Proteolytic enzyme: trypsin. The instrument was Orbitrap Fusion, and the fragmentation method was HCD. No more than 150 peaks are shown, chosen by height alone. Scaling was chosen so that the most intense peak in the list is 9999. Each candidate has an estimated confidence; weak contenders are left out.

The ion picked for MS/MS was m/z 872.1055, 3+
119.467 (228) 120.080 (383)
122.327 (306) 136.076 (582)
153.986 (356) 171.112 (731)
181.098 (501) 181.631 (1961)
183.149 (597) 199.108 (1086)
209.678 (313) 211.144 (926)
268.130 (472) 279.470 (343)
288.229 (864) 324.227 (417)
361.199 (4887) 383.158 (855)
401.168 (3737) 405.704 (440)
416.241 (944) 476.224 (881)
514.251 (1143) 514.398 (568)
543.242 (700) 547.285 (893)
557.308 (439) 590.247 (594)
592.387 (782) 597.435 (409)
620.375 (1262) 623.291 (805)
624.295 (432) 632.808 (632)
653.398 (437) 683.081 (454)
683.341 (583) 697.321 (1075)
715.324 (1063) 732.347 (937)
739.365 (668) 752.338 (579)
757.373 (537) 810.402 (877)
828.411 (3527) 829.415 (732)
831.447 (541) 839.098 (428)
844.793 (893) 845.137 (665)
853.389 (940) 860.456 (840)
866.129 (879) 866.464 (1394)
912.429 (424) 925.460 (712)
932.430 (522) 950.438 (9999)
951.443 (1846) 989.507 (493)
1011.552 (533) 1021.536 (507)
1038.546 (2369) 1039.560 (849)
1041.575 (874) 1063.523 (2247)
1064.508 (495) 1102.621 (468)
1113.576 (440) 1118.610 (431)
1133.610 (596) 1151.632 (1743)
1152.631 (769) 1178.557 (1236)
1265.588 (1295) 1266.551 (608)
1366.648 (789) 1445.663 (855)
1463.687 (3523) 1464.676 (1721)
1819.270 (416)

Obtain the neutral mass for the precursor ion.
The expression (m/z − 1.00728) × 3 evaluates to 2613.295 Da.

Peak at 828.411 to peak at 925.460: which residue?
gap=97.049; residue=proline (P); residue mass=97.053

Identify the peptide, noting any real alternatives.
{"LPTDTQTAPILPTSDLPTEFDWR": "very strong"}

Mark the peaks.
120.080 [imm(F)]; 171.112 [internal PT-28]; 181.098 [internal PT-18]; 183.149 [a2]; 199.108 [internal PT]; 211.144 [b2]; 324.227 [internal PIL]; 361.199 [y2]; 401.168 [internal PTSD]; 476.224 [y3]; 514.251 [internal PTSDL]; 543.242 [internal PTDTQ]; 590.247 [internal PTEFD]; 623.291 [y4]; 624.295 [y4 13C]; 732.347 [y12^2+]; 739.365 [b7-18]; 752.338 [y5]; 757.373 [b7]; 810.402 [b8-18]; 828.411 [b8]; 829.415 [b8 13C]; 853.389 [y6]; 925.460 [b9]; 932.430 [y7-18]; 950.438 [y7]; 951.443 [y7 13C]; 1021.536 [b10-17]; 1038.546 [b10]; 1063.523 [y8]; 1133.610 [b11-18]; 1151.632 [b11]; 1152.631 [b11 13C]; 1178.557 [y9]; 1265.588 [y10]; 1366.648 [y11]; 1445.663 [y12-18]; 1463.687 [y12]

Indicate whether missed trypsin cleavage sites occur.
No site was missed.